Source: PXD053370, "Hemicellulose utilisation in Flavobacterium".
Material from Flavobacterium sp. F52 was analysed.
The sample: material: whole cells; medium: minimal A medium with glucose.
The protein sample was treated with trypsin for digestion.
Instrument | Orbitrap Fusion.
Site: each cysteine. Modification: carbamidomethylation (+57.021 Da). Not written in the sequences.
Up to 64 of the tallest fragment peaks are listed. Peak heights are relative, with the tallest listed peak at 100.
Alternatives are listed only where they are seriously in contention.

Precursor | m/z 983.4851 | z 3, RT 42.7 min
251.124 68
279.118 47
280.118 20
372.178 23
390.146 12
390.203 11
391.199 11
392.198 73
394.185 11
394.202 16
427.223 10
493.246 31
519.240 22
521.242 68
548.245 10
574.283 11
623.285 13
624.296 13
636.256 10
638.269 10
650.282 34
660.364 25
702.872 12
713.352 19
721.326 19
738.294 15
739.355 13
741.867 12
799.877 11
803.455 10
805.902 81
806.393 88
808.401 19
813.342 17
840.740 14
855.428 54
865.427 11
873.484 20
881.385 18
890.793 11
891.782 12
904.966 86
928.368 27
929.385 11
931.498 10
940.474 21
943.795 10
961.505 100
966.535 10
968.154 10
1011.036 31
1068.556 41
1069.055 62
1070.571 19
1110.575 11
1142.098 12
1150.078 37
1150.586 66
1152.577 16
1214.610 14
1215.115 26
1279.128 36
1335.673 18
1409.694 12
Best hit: MFLEEYDVIVVGAGHAGSEAAAAAANLGSK
Chance of being right: 90%
Lower-ranked matches: none
Mods: none; Monoisotopic mass: 2947.4386 Da; Precursor mass error: -1.7 ppm; Matched intensity: 68%; Bond coverage: 14 of 29; From protein: tRNA uridine 5-carboxymethylaminomethyl modification enzyme MnmG (mnmG, A0AAC9CYW8)
Labelled peaks: 660.364 (y7); 873.484 (y10); 713.352 (y16(2+)); 741.867 (y17(2+)); 805.902 (y19(2+)); 855.428 (y20(2+)); 904.966 (y21(2+)); 961.505 (y22(2+)); 1011.036 (y23(2+)); 1068.556 (y24(2+)); 1150.078 (y25(2+)); 1214.610 (y26(2+)); 1279.128 (y27(2+)); 1335.673 (y28(2+)); 279.118 (b2); 392.198 (b3); 521.242 (b4); 650.282 (b5); 813.342 (b6); 928.368 (b7); 251.124 (a2); 493.246 (a4); 372.178 (int LEE); 390.203 (int FLE); 519.240 (int FLEE); 1069.055 (y24(2+) M+1); 1150.586 (y25(2+) M+1); 1215.115 (y26(2+) M+1)